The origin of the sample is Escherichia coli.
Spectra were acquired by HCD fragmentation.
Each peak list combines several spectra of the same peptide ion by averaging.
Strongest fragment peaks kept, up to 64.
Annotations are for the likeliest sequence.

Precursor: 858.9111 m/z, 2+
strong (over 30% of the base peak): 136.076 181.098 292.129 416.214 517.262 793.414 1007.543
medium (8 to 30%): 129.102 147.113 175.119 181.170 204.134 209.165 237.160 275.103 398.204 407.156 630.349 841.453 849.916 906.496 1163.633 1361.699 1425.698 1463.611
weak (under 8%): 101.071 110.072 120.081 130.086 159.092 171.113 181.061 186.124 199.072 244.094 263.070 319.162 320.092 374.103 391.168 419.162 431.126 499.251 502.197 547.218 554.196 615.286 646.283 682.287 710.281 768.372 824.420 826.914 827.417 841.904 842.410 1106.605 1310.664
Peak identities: 416.214 = y4; 136.076 = Y immonium; 517.262 = y5; 1007.543 = y9; 793.414 = y7; 292.129 = b2; 204.134 = y2; 129.102 = y1-H2O; 407.156 = b3; 1425.698 = y13; 1163.633 = y11; 630.349 = y6; 275.103 = b2-NH3; 398.204 = y4-H2O; 906.496 = y8; 1361.699 = y13-CH4SO; 147.113 = y1; 827.417 = prec-CH4SO^2 M+1; 263.070 = internal DM[+15.9949]; 826.914 = prec-CH4SO^2; 499.251 = y5-H2O; 547.218 = b5-CH4SO; 419.162 = internal DM[+15.9949]GV; 319.162 = y3; 682.287 = a6; 768.372 = y14-H2O^2; 710.281 = b6; 646.283 = b6-CH4SO; 244.094 = internal QD; 130.086 = y1-NH3; 1310.664 = y12; 1106.605 = y10; 320.092 = internal DM[+15.9949]G; 554.196 = b4; 186.124 = y2-H2O; 101.071 = Q immonium
Rank 1: YQDM[+15.9949]GVTIYLTPDGK
Assignment confidence: 99%
Modifications: oxidation on M4 | Explained intensity: 74% | Cleavages seen: 13 of 14 | Taxon: Escherichia coli | Stretches of unproven order: Y1-Q2